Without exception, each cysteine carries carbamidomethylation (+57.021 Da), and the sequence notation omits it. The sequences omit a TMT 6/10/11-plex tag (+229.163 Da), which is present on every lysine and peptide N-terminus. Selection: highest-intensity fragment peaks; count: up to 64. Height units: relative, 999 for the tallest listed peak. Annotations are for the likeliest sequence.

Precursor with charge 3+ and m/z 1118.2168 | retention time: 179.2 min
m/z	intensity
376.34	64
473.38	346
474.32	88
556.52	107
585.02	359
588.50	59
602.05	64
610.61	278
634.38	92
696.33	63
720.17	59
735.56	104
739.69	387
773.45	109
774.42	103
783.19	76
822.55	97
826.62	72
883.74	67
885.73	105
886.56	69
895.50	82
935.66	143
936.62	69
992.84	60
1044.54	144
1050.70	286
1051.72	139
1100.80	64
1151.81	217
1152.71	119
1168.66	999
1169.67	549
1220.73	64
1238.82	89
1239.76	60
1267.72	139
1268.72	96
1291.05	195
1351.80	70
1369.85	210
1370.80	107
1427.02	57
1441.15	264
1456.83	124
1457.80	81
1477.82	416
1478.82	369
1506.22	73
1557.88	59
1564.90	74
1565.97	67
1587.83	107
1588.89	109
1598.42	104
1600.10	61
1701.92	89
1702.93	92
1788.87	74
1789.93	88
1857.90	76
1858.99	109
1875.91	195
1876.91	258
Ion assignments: 376.34 is y1; 473.38 is y2; 610.61 is y3; 556.52 is y7++; 1168.66 is y8; 585.02 is y8++; 1267.72 is y9; 634.38 is y9++; 1477.82 is y11; 739.69 is y11++; 1564.90 is y12; 783.19 is y12++; 826.62 is y13++; 883.74 is y14++; 992.84 is y16++; 588.50 is b4; 735.56 is b5; 822.55 is b6; 935.66 is b7; 1050.70 is b8; 1238.82 is b10; 1369.85 is b11; 1456.83 is b12; 1587.83 is b13; 1701.92 is b14; 1788.87 is b15; 1875.91 is b16; 1441.15 is b25++; 1220.73 is b10-H2O; 1351.80 is b11-H2O; 1857.90 is b16-H2O; 474.32 is y2 13C; 936.62 is b7 13C; 1051.72 is b8 13C; 1169.67 is y8 13C; 1239.76 is b10 13C; 1268.72 is y9 13C; 1370.80 is b11 13C; 1457.80 is b12 13C; 1478.82 is y11 13C; 1565.97 is y12 13C; 1588.89 is b13 13C; 1702.93 is b14 13C; 1789.93 is b15 13C; 1876.91 is b16 13C
Peptide candidates:
#1 LGSTFSLDTSMSMNSSPLVGPECDHPK, very high
Explained intensity: 81%
Bonds covered: 18 of 26
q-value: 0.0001
Protein match: E3 ubiquitin-protein ligase CBL (CBL, P22681)
Protein positions: 637-663
Taxon: Homo sapiens

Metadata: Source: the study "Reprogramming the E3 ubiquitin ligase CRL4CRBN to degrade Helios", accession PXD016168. The sample was prepared from Homo sapiens. The protein sample was treated with trypsin for digestion. MS/MS on Orbitrap Fusion Lumos, fragmentation by CID. The fragment scans are low resolution (about ±0.5 m/z).